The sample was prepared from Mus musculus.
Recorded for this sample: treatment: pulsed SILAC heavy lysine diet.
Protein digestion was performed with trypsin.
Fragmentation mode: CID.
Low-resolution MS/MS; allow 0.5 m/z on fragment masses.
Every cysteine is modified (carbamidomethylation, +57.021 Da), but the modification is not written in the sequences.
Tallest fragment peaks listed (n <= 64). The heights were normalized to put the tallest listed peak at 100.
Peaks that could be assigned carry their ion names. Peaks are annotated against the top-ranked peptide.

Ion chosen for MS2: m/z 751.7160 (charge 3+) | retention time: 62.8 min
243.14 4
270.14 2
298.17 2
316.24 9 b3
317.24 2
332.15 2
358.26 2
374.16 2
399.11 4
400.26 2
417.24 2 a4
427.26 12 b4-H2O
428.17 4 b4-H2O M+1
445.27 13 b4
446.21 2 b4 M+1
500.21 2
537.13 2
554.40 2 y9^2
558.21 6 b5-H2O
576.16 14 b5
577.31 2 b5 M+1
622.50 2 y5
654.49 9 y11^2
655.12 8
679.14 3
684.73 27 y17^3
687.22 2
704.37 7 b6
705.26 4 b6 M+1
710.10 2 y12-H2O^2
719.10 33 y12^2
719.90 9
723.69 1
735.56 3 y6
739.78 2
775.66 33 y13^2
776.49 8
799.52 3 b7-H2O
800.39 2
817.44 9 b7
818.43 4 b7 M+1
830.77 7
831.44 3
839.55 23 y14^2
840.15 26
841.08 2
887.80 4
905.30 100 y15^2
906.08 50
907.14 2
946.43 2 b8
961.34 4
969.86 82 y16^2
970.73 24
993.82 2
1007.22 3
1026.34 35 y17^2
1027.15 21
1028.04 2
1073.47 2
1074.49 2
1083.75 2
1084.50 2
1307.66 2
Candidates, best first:
1. SDLEMQIESLNEELAYLKK (confidence 99%)
Theoretical neutral mass: 2252.1246 Da
Mass error: +0.7 ppm
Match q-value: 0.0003
Neutral mass: 2252.126 Da
Order not fixed by the main ion series: S1-D2, S9-L10, N11-E13, A15-K19